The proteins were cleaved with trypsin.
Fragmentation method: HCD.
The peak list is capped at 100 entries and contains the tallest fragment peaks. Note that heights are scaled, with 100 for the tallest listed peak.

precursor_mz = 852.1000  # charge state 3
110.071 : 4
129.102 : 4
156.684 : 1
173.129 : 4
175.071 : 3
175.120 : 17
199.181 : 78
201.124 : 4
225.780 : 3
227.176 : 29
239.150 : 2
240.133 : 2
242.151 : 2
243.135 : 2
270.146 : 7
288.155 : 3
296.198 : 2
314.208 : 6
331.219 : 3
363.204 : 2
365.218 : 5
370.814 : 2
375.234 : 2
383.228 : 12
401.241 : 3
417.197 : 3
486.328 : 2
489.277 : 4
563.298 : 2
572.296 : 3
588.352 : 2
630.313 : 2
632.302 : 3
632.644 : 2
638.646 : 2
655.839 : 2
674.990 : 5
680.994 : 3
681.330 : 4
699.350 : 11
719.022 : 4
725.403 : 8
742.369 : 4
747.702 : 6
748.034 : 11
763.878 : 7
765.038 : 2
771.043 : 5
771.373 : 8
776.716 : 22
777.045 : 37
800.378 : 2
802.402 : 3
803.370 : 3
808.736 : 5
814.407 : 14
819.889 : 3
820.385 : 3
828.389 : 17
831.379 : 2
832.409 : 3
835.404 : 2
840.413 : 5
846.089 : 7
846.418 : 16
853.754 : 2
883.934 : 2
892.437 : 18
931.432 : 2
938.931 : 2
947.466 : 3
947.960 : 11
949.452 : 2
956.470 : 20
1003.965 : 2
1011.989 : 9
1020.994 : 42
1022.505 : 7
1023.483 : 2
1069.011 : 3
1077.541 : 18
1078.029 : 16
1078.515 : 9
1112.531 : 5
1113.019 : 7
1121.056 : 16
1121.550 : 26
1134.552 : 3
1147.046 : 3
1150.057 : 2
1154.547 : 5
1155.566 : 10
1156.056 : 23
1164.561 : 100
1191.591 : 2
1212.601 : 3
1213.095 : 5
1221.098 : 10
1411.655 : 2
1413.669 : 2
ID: IISSIEQKEESRGNEEHVNSIR (confidence 0.99)
Formula: C105H176N34O40
Error: -0.1 ppm
Neutral mass: 2553.278 Da
Ion assignments: y1 = 175.120, y3 = 375.234, y4 = 489.277, y5 = 588.352, y6 = 725.403, y6²⁺ = 363.204, y10 = 1154.547, y11²⁺ = 655.839, y12²⁺ = 699.350, y13²⁺ = 763.878, y14²⁺ = 828.389, y15²⁺ = 892.437, y16²⁺ = 956.470, y17²⁺ = 1020.994, y18²⁺ = 1077.541, y19²⁺ = 1121.056, y19³⁺ = 747.702, y20²⁺ = 1164.561, y20³⁺ = 776.716, y21²⁺ = 1221.098, y21³⁺ = 814.407, b2 = 227.176, b3 = 314.208, b4 = 401.241, y14-NH3²⁺ = 819.889, y15-NH3²⁺ = 883.934, y16-H2O²⁺ = 947.466, y16-NH3²⁺ = 947.960, y17-H2O²⁺ = 1011.989, y18-NH3²⁺ = 1069.011, y19-NH3²⁺ = 1112.531, y20-H2O²⁺ = 1155.566, y20-NH3²⁺ = 1156.056, y21-NH3²⁺ = 1212.601, b3-H2O = 296.198, b4-H2O = 383.228, a2 = 199.181, prec-H2O³⁺ = 846.089, prec-NH3³⁺ = 846.418, int(IS-CO) = 173.129, int(SS) = 175.071, int(IS) = 201.124, int(IE) = 243.135, int(ISS-H2O) = 270.146, int(ISS) = 288.155, int(SSIE) = 417.197, immonium H = 110.071, y19³⁺ M+1 = 748.034, y20³⁺ M+1 = 777.045, y14-NH3²⁺ M+1 = 820.385, y19²⁺ M+1 = 1121.550, y21-NH3²⁺ M+1 = 1213.095